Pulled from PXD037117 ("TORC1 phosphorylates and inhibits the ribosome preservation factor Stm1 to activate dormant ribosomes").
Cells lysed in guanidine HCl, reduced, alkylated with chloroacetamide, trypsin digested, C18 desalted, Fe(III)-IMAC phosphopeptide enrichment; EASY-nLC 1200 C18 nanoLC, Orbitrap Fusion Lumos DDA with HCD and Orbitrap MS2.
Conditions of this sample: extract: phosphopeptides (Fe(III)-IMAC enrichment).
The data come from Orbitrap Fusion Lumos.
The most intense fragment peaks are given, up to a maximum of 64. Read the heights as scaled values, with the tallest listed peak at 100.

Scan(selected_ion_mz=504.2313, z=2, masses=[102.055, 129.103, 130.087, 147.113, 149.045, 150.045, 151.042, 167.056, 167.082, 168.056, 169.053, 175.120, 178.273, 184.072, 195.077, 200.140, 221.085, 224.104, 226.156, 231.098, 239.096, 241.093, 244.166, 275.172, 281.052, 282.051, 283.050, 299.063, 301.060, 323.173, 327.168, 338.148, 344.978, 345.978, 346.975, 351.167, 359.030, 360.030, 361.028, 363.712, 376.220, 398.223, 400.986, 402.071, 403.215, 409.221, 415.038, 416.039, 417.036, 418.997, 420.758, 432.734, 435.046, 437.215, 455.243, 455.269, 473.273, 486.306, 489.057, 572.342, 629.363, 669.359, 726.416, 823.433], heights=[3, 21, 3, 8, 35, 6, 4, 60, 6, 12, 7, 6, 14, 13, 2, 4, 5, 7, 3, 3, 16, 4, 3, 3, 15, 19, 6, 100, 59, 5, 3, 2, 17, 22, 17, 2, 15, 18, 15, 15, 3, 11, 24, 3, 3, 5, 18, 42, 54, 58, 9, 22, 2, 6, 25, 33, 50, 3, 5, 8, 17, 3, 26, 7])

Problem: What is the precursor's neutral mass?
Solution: By the relation M = (m/z − 1.00728) × 2, M is 1006.448 Da.

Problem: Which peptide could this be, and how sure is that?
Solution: NS[Phospho]PGVPTGAK (99%)

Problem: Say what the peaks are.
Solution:
- 147.11: y_1
- 275.17: y_3
- 376.22: y_4
- 473.27: y_5
- 572.34: y_6
- 629.36: y_7
- 726.42: y_8
- 363.71: y_8++
- 282.05: b_2
- 129.10: y_1-H2O
- 130.09: y_1-NH3
- 200.14: y_2-H2O
- 398.22: y_9-H3PO4++
- 184.07: b_2-H3PO4
- 338.15: b_4-H3PO4
- 437.22: b_5-H3PO4
- 455.24: precursor-H3PO4++
- 327.17: internal PTGA
- 283.05: b_2 isotope

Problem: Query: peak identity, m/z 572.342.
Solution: m/z 572.342 is y_6: the last 6 residues (VPTGAK), charge 1+.

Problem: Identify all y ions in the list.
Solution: y1, y3, y4, y5, y6, y7 and y8.